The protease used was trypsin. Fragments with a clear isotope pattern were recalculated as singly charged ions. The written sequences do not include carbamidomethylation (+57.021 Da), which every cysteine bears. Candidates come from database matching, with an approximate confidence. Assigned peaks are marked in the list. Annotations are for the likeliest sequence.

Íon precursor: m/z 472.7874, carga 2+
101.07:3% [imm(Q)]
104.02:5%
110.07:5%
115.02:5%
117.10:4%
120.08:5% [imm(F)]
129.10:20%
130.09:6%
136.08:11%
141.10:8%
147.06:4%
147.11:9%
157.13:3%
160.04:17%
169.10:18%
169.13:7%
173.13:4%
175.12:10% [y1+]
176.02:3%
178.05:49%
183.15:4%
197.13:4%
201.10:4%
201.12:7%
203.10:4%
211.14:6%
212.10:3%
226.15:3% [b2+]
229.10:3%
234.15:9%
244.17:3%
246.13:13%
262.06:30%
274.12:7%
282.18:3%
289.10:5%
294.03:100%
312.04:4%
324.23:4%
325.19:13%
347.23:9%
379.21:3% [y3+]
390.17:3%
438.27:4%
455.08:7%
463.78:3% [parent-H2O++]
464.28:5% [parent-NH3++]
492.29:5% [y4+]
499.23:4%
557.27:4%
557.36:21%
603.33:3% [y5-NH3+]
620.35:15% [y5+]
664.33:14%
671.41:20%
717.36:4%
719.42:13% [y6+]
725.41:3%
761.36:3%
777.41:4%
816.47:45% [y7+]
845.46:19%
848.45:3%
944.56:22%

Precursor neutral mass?
A neutral mass of 943.560 Da follows from (m/z − 1.00728) × 2.

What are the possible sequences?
{"KPVQLFGR": "99%"}